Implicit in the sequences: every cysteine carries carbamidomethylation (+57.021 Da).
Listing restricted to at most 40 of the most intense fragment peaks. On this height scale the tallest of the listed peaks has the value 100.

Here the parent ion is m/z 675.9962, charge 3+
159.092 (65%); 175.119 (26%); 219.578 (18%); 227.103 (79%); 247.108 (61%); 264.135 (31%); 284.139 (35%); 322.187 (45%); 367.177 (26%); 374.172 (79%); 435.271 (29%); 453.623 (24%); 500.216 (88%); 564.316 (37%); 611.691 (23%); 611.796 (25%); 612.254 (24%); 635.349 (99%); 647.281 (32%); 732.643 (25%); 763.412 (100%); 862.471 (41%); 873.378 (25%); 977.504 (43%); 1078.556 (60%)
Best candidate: QYPEFPWTDVQAEIFR [confident]
Modified residues: none
Elemental formula: C96H132N22O27
Error: +1.7 ppm
Explained intensity: 78%
Protein match: Tubulin--tyrosine ligase-like protein 12 (TTLL12, Q14166)
Taxon: Homo sapiens
Neutral mass: 2024.967 Da
Explained peaks: 159.092 = immonium W, 175.119 = y1, 227.103 = internal-PE, 264.135 = a2, 284.139 = internal-PW, 322.187 = y2, 374.172 = internal-PEF, 435.271 = y3, 500.216 = b4-H2O, 564.316 = y4, 635.349 = y5, 647.281 = b5-H2O, 763.412 = y6, 862.471 = y7, 977.504 = y8, 1078.556 = y9

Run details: The sample was taken from Homo sapiens. The sample: strain: HEK293; material: cultured cells; genotype: expressing wild-type SELENON (FLAG-tagged); treatment: sodium selenite; dose: 1 µM; extract: FLAG immunoprecipitation, gel-separated. Digestion of the proteins employed trypsin. MS/MS on Q Exactive, fragmentation by HCD.